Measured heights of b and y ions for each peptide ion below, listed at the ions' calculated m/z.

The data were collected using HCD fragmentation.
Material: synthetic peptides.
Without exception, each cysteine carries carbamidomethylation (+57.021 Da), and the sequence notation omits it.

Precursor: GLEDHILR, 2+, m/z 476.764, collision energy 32
171.113  0.94 b2
175.119  0.89 y1
269.677  0.24 y4^2+
288.203  0.31 y2
327.190  0.14 y5^2+
391.711  0.39 y6^2+
401.287  0.35 y3
448.253  0.39 y7^2+
538.346  0.60 y4
653.373  0.70 y5
665.325  0.14 b6
782.416  1.00 y6

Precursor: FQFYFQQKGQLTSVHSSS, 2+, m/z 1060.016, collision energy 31
276.134  1.00 b2
417.173  0.78 y4
423.203  0.50 b3
516.241  0.12 y5
586.266  0.21 b4
603.273  0.20 y6
704.321  0.23 y7
733.334  0.16 b5
802.399  0.05 b13^2+
817.405  0.19 y8
848.918  0.05 y15^2+
861.393  0.06 b6
920.462  0.21 b15^2+
922.452  0.21 y16^2+
963.979  0.15 b16^2+
989.452  0.05 b7
1002.485  0.30 y10
1130.580  0.18 y11
1258.639  0.06 y12
1386.697  0.07 y13
1516.758  0.05 b12
1533.766  0.05 y14

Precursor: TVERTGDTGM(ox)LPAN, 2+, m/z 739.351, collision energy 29
201.123  0.04 b2
204.098  0.06 y2
301.151  1.00 y3
414.235  0.13 y4
459.220  0.08 b9^2+
532.737  0.21 b10^2+
589.280  0.07 b11^2+
759.363  0.13 b7
860.411  0.05 b8
917.432  0.09 b9
1064.468  0.32 b10
1177.552  0.98 b11

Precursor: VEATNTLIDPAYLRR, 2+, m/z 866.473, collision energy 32
175.119  0.20 y1
229.118  0.11 b2
300.155  0.06 b3
401.203  0.03 b4
515.246  0.02 b5
616.294  0.05 b6
716.899  0.02 y12^2+
729.378  0.05 b7
752.418  0.10 y13^2+
775.457  1.00 y6
816.939  0.02 y14^2+
842.462  0.02 b8
890.484  0.04 y7
957.489  0.07 b9
1003.568  0.02 y8
1116.652  0.02 y9
1432.791  0.02 y12
1557.827  0.02 b14

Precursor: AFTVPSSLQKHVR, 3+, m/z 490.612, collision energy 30
175.119  0.03 y1
219.113  0.07 b2
274.187  0.01 y2
320.160  0.04 b3
411.246  0.04 y3
434.262  0.04 y7^2+
477.778  0.05 y8^2+
526.304  1.00 y9^2+
539.341  0.03 y4
575.838  0.11 y10^2+
626.362  0.14 y11^2+
667.400  0.04 y5
780.484  0.01 y6
867.516  0.04 y7
954.548  0.04 y8
1051.601  0.09 y9

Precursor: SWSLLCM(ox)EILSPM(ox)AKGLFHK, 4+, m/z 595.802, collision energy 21
147.113  0.05 y1
201.120  0.13 y5^3+
274.119  0.28 b2
361.151  0.07 b3
474.235  0.05 b4
522.787  0.18 y9^2+
545.286  0.07 y14^3+
566.303  0.32 y10^2+
587.319  0.14 b5
598.630  0.19 y15^3+
622.845  1.00 y11^2+
636.324  0.20 y16^3+
679.387  0.24 y12^2+
703.030  0.36 y18^3+
743.908  0.21 y13^2+
817.426  0.08 y14^2+
897.441  0.09 y15^2+
1023.427  0.12 b8

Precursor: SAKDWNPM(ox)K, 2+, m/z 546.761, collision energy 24
147.113  0.18 y1
159.076  0.13 b2
287.171  0.09 b3
294.148  0.03 y2
351.664  0.02 b6^2+
391.201  0.59 y3
400.190  0.09 b7^2+
402.198  0.35 b4
467.726  1.00 y7^2+
473.708  0.03 b8^2+
503.245  0.20 y8^2+
505.244  0.19 y4
588.278  0.11 b5
691.323  0.31 y5
702.321  0.33 b6
806.350  0.72 y6
934.445  0.19 y7
946.409  0.12 b8

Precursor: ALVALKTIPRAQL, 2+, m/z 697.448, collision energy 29
132.102  0.01 y1
185.128  0.06 b2
260.160  0.01 y2
284.197  0.10 b3
331.198  0.01 y3
355.234  0.13 b4
463.793  0.02 y8^2+
468.318  0.04 b5
487.299  0.01 y4
520.335  0.02 y9^2+
532.353  0.01 b10^2+
555.853  0.05 y10^2+
567.872  0.01 b11^2+
584.352  0.10 y5
596.413  0.01 b6
605.388  0.06 y11^2+
631.901  0.02 b12^2+
661.930  0.01 y12^2+
697.436  1.00 y6
697.461  1.00 b7
798.483  0.19 y7
810.545  0.01 b8
926.578  0.14 y8
1039.662  0.06 y9
1063.699  0.01 b10
1110.699  0.05 y10
1134.736  0.01 b11
1209.768  0.01 y11

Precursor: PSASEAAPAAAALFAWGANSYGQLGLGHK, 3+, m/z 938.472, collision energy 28
147.113  0.05 y1
185.092  0.22 b2
256.129  0.24 b3
284.172  0.05 y2
341.193  0.21 y3
343.161  0.15 b4
454.277  0.04 y4
472.204  0.26 b5
511.299  0.26 y5
530.283  0.02 y10^2+
543.241  0.34 b6
587.304  0.09 y11^2+
614.278  0.66 b7
622.823  0.04 y12^2+
624.383  0.14 y6
651.333  0.17 y13^2+
711.331  0.04 b8
744.373  0.27 y14^2+
752.441  0.03 y7
779.892  0.11 y15^2+
782.368  0.07 b9
809.463  0.28 y8
853.405  0.20 b10
853.426  0.20 y16^2+
909.968  0.04 y17^2+
924.442  0.15 b11
945.487  0.07 y18^2+
972.526  0.17 y9
981.005  0.05 y19^2+
995.479  0.36 b12
1016.524  0.08 y20^2+
1059.558  0.21 y10
1100.568  1.00 y22^2+
1108.563  0.25 b13
1136.087  0.30 y23^2+
1171.606  0.27 y24^2+
1173.601  0.28 y11
1236.127  0.08 y25^2+
1244.638  0.16 y12
1255.632  0.11 b14
1279.643  0.13 y26^2+
1301.660  0.68 y13
1315.161  0.09 y27^2+
1326.669  0.24 b15
1358.677  0.09 y28^2+
1487.739  0.29 y14
1558.776  0.22 y15
1705.844  0.11 y16

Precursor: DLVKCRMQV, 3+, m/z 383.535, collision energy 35
118.086  1.00 y1
229.118  0.28 b2
386.710  0.08 b6^2+
411.210  0.07 y6^2+
452.231  0.14 b7^2+
460.744  0.09 y7^2+
693.317  0.19 y5
821.412  0.06 y6